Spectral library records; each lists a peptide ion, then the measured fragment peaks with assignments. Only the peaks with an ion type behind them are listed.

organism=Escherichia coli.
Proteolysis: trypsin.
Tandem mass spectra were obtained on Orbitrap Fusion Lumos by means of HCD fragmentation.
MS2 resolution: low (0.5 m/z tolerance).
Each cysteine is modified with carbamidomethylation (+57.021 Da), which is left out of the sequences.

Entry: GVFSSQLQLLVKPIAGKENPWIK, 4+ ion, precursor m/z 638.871
120.11	940	imm(F)
129.09	999	a2 or y1-H2O
147.08	175	y1
157.12	242	b2
159.08	144	imm(W)
242.21	214	y2-H2O
276.16	109	a3
525.29	153	y4-H2O
543.36	101	y4
626.85	125	y11 2+
740.71	188	y13 2+
786.52	98	y6
853.70	330	y15 2+
917.88	237	y16 2+
1042.67	82	y9
1252.72	297	y11
1253.74	188	y11 iso1
Conf.: 0.99

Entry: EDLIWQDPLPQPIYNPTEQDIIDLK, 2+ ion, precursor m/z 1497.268
136.17	716	imm(Y)
147.11	200	y1
159.25	325	imm(W)
242.20	135	y2-H2O
245.06	643	b2
260.32	266	y2
330.07	341	a3
340.15	219	b3-H2O
358.17	999	b3
359.15	141	b3 iso1
375.22	279	y3
443.28	273	a4
453.20	296	b4-H2O
454.16	124	b4-H2O iso1
471.25	368	b4
488.31	496	y4
489.19	153	y4 iso1
601.47	178	y5
657.35	195	b5
716.48	157	y6
1171.76	510	y10
1172.70	142	y10 iso1
1285.71	170	y11
Conf.: 0.99

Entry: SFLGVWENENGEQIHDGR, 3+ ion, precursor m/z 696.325
120.14	123	imm(F)
157.14	54	y1-H2O
159.07	575	imm(W)
175.12	64	y1
207.13	999	a2
215.13	129	y2-NH3
232.24	429	y2
235.12	491	b2
299.24	119	y5 2+
330.22	94	b3-H2O or y3-NH3
347.20	225	y3
387.22	78	b4-H2O
405.21	130	b4
456.38	62	y8 2+
476.33	67	a5
484.18	459	y4
485.28	94	y4 iso1
504.32	94	b5
513.43	92	y9 2+
597.35	162	y5
598.22	72	y5 iso1
634.92	218	y11 2+
699.57	99	y12 2+
708.37	58	y6-NH3
725.38	149	y6
792.55	191	y13 2+
911.48	160	y8
912.47	107	y8 iso1
1025.56	200	y9
1026.59	146	y9 iso1
1137.54	60	y10-NH3
1154.55	77	y10
1251.60	57	y11-NH3
1268.63	201	y11
1269.65	100	y11 iso1
1397.71	56	y12
Conf.: 0.99

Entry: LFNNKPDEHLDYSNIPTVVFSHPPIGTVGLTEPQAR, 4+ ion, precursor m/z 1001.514
110.19	78	imm(H)
120.16	212	imm(F)
136.10	76	imm(Y)
175.13	72	y1
229.20	90	y2-NH3
233.29	283	a2
261.28	156	b2
375.26	73	b3
454.32	99	y4-NH3
471.29	351	y4
472.36	119	y4 iso1
489.36	99	b4
548.45	146	b9 2+
600.42	142	y5
662.58	394	b11 2+
701.40	95	y6
718.66	999	y14 2+
787.32	154	b13 2+ or y15 2+
814.49	72	y7
829.45	84	b7
844.71	293	b14 2+
871.52	226	y8
872.52	106	y8 iso1
901.22	111	b15 2+
953.81	94	y18 2+
970.65	71	y9
1071.54	130	y10
1072.55	84	y10 iso1
1093.22	71	y21-H2O 2+
1102.40	477	y21 2+
1128.66	143	y11
1129.59	82	y11 iso1
1338.77	222	y13
1339.79	157	y13 iso1
1435.84	583	y14
1436.83	539	y14 iso1
Conf.: 0.99